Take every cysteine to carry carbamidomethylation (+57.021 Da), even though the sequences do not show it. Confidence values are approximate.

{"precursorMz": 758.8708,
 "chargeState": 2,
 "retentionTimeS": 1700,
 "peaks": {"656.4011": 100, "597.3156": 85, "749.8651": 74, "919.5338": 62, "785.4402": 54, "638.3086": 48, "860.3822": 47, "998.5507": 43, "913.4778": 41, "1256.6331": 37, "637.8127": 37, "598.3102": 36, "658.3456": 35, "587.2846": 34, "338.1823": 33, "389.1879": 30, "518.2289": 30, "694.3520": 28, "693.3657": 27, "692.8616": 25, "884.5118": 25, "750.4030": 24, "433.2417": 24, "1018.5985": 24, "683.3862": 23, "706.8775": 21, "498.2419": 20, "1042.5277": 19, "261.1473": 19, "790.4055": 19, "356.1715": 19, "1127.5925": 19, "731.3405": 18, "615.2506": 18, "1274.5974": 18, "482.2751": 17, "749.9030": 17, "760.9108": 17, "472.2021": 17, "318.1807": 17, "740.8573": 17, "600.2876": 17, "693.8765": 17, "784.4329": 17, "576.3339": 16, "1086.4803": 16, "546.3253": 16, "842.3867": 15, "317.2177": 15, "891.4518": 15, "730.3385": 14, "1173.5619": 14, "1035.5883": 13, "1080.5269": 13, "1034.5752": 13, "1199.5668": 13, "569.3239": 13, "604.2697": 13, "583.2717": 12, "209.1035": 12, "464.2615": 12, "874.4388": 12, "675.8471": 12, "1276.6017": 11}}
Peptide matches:
1) EITMEETHLASQK	99%
Chemical formula: C63H105N17O24S; Theoretical neutral mass: 1515.7239 Da; Mass error: +2.1 ppm; Share of listed intensity explained: 25%; Observed mass: 1515.727 Da; Order taken from the database: A10-K13
Annotated peaks: 433.2417 is y4; 546.3253 is y5; 587.2846 is y10(2+); 604.2697 is b5; 637.8127 is y11(2+); 638.3086 is y11(2+) isotope; 683.3862 is y6; 694.3520 is y12(2+); 749.8651 is parent-18(2+); 784.4329 is y7; 913.4778 is y8; 1042.5277 is y9; 1173.5619 is y10; 1274.5974 is y11

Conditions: Sampled organism(s): Adineta vaga. The sample was digested using trypsin. Mass spectrometer used: timsTOF Pro.